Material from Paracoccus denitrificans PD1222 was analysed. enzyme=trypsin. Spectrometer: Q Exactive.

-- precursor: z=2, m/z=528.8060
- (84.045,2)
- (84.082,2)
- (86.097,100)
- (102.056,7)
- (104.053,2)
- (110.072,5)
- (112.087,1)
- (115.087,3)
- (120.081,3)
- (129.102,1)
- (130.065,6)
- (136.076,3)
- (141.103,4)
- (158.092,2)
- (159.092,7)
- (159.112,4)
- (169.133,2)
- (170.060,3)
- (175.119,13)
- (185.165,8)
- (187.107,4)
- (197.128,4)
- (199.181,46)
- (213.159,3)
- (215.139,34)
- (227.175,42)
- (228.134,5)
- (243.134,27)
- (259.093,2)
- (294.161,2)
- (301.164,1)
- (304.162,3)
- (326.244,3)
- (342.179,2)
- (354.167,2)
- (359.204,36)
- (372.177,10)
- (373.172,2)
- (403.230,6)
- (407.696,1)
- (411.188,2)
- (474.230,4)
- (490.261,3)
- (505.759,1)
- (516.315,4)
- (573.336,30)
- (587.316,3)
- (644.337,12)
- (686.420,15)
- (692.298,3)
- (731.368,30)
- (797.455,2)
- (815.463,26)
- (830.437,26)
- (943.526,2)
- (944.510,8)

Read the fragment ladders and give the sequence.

Precursor: m/z 528.8060; charge: 2+; neutral mass: 1055.597 Da.

Stepping through the y ions from the C-terminus, beginning from water plus a proton (19.018):
y1 175.119: +156.101 = R
y3 359.204: +184.085 = possibly P + S
y4 474.230: +115.026 = D
y5 587.316: +113.086 = L/I
y6 644.337: +57.021 = G
y7 731.368: +87.031 = S
y8 830.437: +99.069 = V
y9 943.526: +113.089 = L/I
Final y -> MH+: 113.08 = L/I

With a proton (1.007) as the starting point, the b ladder from the N-terminus reads:
b2 227.175: +226.168 = tentatively L/I + L/I
b3 326.244: +99.069 = V

What the steps support is LLVSGLD[184.085 Da]R; they leave the rest open. I and L are not distinguished.

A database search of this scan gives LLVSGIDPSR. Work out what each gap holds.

184.085: PS, 184.085 by calculation
Its calculated mass is 1055.598 Da, and the precursor gives 1055.597.

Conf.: confident
Fragment ions: {"86.097": "imm. L/I", "112.087": "imm. R-NH3", "158.092": "y1-NH3", "159.112": "internal VS-CO", "175.119": "y1", "185.165": "internal LV-CO", "187.107": "internal VS", "199.181": "a2", "213.159": "internal LV", "227.175": "b2", "294.161": "y5++", "326.244": "b3", "342.179": "y3-NH3", "359.204": "y3", "373.172": "internal SGID", "474.230": "y4", "587.316": "y5", "644.337": "y6", "731.368": "y7", "830.437": "y8", "943.526": "y9"}